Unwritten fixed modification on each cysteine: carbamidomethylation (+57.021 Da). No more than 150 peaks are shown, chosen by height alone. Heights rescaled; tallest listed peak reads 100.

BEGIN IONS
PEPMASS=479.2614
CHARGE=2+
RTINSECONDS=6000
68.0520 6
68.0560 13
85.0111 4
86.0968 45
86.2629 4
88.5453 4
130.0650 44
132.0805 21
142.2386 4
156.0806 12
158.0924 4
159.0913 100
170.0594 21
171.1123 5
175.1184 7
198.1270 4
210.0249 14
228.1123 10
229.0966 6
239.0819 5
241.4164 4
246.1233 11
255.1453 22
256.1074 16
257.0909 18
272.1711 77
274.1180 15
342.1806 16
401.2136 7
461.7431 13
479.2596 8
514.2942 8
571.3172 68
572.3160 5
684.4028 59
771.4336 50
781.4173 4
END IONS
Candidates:
#1 WSIGLEPR | high
Mods: none | Chemical formula: C44H68N12O12 | Mass error: +0.3 ppm | Explained intensity: 69% | Backbone bonds with an ion: 7 of 7 | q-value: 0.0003 | Measured neutral mass: 956.508 Da
Fragment ions: 86.0968 Imm-L/I, 158.0924 y1-NH3, 159.0913 Imm-W, 171.1123 int. IG, 175.1184 y1, 246.1233 a2, 255.1453 y2-NH3, 256.1074 b2-H2O, 272.1711 y2, 274.1180 b2, 401.2136 y3, 479.2596 prec^2, 514.2942 y4, 571.3172 y5, 572.3160 y5 13C, 684.4028 y6, 771.4336 y7

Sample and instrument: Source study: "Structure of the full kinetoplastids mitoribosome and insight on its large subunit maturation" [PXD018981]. The study covers Leishmania tarentolae and Trypanosoma cruzi cruzi. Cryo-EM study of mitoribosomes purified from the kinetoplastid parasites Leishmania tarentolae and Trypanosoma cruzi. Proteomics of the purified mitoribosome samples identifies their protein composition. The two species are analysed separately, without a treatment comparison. The enzyme used for digestion was trypsin. Source instrument: Q Exactive.